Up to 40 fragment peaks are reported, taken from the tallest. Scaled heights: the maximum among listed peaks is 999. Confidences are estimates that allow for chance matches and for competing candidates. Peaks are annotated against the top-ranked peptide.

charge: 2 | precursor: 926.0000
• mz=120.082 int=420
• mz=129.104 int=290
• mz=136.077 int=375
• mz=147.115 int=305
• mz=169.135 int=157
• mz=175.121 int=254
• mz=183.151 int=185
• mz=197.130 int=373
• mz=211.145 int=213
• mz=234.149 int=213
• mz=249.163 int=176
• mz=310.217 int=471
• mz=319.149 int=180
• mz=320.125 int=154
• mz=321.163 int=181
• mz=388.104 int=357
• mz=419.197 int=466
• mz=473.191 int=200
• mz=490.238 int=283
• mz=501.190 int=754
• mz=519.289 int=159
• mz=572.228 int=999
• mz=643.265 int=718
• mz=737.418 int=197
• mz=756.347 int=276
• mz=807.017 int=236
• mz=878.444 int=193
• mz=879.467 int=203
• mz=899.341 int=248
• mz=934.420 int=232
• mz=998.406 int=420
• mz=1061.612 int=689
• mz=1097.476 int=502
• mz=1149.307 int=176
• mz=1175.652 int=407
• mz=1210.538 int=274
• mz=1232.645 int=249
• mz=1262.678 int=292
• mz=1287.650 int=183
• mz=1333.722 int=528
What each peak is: {"imm F": 120.082, "y1-H2O": 129.104, "imm Y": 136.077, "y1": 147.115, "int DFG": 320.125, "b4": 419.197, "y6": 737.418, "y9": 1061.612, "y10": 1175.652, "y11": 1262.678, "y12": 1333.722}
Putative peptide: VDFGVASNPINSLNYIK (good, 90%)
Modifications: none
Formula: C84H131N21O26
Mass error: +15.1 ppm
Explained intensity: 31%
Bond coverage: 7 of 16
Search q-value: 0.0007
Precursor neutral mass: 1849.985 Da
Residues whose order the peaks leave open: V1-G4, P9-N11, S12-I16

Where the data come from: For digestion, trypsin was used. The instrument in this experiment was Orbitrap Fusion; ions were fragmented by HCD.